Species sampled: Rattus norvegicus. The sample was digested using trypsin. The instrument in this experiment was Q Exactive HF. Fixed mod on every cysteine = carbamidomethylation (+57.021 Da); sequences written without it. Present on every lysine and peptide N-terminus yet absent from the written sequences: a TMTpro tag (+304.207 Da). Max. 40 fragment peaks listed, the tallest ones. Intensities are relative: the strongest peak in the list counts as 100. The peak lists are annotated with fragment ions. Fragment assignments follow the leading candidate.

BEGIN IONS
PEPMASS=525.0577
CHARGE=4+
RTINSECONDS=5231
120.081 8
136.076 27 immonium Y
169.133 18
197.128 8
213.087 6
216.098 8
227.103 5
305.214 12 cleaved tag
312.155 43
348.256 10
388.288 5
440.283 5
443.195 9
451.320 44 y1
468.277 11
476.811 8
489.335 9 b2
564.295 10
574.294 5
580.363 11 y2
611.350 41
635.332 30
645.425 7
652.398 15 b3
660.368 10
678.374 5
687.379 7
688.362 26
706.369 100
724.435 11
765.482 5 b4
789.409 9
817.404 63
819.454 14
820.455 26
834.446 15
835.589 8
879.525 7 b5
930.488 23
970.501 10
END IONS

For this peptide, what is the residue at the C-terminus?
Lysine [K].

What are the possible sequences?
LAYINPDLALEEK (firm, 99%)

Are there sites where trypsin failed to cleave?
No site was missed.

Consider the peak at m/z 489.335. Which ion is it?
m/z 489.335 represents b2, namely the first 2 residues (LA), charge 1+.

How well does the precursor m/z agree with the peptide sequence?
Calculated m/z: 525.0576; error: +0.1 ppm.